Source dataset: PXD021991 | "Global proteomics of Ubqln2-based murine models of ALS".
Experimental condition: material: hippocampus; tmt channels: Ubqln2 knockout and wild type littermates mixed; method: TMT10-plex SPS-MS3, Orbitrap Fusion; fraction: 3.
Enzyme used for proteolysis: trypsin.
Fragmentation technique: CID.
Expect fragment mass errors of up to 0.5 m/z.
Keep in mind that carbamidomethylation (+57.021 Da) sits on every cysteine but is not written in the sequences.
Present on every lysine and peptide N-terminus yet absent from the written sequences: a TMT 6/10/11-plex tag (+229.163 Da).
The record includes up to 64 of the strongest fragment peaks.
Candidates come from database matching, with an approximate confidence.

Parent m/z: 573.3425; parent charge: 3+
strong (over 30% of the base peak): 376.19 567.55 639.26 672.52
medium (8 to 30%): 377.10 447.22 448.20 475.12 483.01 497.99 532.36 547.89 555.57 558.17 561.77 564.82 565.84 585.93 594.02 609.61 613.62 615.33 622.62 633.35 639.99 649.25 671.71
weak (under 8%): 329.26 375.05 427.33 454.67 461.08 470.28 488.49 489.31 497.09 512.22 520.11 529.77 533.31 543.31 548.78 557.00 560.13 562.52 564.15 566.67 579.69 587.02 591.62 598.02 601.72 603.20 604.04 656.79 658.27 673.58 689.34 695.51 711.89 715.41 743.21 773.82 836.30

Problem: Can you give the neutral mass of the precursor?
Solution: 1717.006 Da. Working: subtract the proton mass 1.00728 from the m/z, then multiply by 3.

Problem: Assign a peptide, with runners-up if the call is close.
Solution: AAEEITLQTGVK (confidence 95%)

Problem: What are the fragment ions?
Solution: y1 (376.19) | y1 iso1 (377.10) | y2 (475.12) | y3 (532.36) | prec-H2O+++ (567.55) | b9++ (594.02) | y9++ (609.61) | y4-H2O (615.33) | b10++ (622.62) | y4 (633.35) | b11++ (671.71)

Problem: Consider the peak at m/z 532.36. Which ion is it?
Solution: That peak, m/z 532.36, is y3: the last 3 residues (GVK), charge 1+.

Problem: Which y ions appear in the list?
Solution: y1, y2, y3, y4 and y9.

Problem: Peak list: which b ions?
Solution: b9, b10 and b11.